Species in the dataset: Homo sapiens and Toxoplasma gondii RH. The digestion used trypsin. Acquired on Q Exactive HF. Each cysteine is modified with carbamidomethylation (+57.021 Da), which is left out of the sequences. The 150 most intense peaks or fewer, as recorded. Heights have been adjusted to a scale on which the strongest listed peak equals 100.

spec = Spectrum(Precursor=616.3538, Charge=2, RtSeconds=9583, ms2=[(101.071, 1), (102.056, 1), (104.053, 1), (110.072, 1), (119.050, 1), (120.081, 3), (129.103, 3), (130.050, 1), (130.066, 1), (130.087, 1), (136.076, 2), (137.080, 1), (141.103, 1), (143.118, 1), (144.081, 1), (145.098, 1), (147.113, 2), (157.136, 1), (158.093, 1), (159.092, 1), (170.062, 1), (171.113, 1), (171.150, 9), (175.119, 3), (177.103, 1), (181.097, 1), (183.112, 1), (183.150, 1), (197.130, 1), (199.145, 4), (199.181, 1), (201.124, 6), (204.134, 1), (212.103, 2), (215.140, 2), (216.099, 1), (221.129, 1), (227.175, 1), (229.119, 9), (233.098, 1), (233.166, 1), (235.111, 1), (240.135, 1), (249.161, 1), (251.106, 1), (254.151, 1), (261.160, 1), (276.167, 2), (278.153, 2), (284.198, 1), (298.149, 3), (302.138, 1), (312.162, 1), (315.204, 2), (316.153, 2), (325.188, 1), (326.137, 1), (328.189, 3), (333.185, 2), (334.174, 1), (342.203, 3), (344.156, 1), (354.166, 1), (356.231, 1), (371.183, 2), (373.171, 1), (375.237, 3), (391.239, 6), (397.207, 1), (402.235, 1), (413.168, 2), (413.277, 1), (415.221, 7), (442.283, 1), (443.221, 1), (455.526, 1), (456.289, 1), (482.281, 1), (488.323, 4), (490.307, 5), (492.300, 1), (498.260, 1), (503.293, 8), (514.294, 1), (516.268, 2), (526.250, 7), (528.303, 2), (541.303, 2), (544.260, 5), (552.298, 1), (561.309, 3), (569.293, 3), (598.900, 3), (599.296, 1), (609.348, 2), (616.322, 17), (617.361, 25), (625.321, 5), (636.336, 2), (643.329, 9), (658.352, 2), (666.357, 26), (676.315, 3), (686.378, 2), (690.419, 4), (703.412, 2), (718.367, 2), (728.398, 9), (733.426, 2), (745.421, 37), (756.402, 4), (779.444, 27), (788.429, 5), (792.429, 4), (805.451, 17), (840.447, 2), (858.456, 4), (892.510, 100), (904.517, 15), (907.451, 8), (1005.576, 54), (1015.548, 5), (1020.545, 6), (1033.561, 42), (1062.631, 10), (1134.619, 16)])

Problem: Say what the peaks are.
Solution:
y1 +K: 147.11
y2 +M: 278.15
y3 +L: 391.24
y4 +V: 490.31
y6 +SL: 690.42
y7 +D: 805.45
y8 +V: 904.52
y9 +E: 1033.56
b2 +VV: 199.15
b3 +E: 328.19
y1-H2O: 129.10
y1-NH3: 130.09
y7-NH3: 788.43
y9-H2O: 1015.55
a2: 171.15
internal-VDS: 302.14
internal-DSL: 316.15
internal-SLVL: 413.28
internal-VDSL: 415.22
imm E: 102.06
imm M: 104.05

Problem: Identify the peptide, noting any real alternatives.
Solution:
  VVEVDSLVLMK, very high, 99%